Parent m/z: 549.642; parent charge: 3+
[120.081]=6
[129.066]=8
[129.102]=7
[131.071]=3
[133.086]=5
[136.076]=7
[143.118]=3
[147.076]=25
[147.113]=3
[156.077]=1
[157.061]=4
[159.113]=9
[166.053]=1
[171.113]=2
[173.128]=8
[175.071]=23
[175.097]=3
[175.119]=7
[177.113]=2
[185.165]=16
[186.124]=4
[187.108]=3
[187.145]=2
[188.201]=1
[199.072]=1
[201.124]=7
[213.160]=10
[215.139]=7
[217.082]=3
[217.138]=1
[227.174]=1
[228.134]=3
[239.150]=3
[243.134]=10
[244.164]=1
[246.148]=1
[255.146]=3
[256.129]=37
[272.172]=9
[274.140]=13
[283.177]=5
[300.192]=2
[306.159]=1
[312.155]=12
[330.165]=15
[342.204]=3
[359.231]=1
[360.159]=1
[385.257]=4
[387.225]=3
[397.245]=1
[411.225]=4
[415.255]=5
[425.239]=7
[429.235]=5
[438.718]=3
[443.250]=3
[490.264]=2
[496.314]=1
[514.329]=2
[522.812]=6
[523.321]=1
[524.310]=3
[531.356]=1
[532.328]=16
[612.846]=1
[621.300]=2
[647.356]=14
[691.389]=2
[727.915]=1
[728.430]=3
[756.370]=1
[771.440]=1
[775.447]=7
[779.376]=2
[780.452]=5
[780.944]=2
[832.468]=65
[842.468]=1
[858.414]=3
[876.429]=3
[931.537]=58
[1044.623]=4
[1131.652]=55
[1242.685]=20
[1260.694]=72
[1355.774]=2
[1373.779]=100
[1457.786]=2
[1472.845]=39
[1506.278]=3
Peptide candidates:
- SSVLESIVGKDFLPR (confident)
Modified residues: none | Elemental formula: C74H123N19O23 | Monoisotopic mass: 1645.9039 Da | Share of listed intensity explained: 85% | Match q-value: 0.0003
Matched peaks:
120.081,imm(F)
147.076,a2
157.061,b2-H2O
159.113,internal-SV-CO
173.128,internal-SI-CO
175.071,b2
175.119,y1
185.165,internal-VL-CO
186.124,internal-GK
187.108,internal-SV
199.072,internal-ES-H2O
201.124,internal-SI
213.160,internal-VL
215.139,internal-LE-CO
217.082,internal-ES
243.134,internal-LE
246.148,a3
255.146,y2-NH3
256.129,b3-H2O
272.172,y2
274.140,b3
300.192,internal-SVL
312.155,internal-LES-H2O
330.165,internal-LES
342.204,internal-VLE
359.231,a4
385.257,y3
387.225,b4
429.235,internal-SVLE
443.250,internal-LESI
522.812,y9++
532.328,y4
647.356,y5
727.915,y13-H2O++
771.440,y14-H2O++
775.447,y6
832.468,y7
931.537,y8
1044.623,y9
1131.652,y10
1242.685,y11-H2O
1260.694,y11
1355.774,y12-H2O
1373.779,y12
1472.845,y13

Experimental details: Source organism: Arabidopsis thaliana. Sample details: strain: Col-0; material: root; treatment: biotin 150 µM, 1 h; extract: streptavidin pull-down of biotinylated proteins. The sample was digested using trypsin. Measured on Q Exactive HF. These are deconvoluted peaks, so an ion of higher charge, the precursor included, can appear at its 1+ m/z.